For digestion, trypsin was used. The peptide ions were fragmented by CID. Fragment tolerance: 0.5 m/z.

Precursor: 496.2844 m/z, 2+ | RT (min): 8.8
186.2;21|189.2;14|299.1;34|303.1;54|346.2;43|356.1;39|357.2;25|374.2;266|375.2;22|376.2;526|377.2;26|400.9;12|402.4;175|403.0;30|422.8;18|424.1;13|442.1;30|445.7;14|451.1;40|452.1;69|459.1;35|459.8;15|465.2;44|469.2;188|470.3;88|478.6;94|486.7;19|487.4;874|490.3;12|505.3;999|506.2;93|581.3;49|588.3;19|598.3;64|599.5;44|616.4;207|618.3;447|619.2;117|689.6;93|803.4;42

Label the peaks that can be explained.
y1 +K(tmt): 376.2
y2 +E: 505.3
y3 +L: 618.3
y4 +A: 689.6
y5 +N: 803.4
y5²⁺: 402.4
b3 +TSN: 303.1
b4 +A: 374.2
b6 +LE: 616.4
b4-H2O: 356.1
b5-H2O: 469.2
b6-H2O: 598.3
a4: 346.2
precursor-H2O²⁺: 487.4
b4 isotope: 375.2
y1 isotope: 377.2
y2 isotope: 506.2
y3 isotope: 619.2

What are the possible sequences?
1) TSNALEK(tmt) (prob. 99%)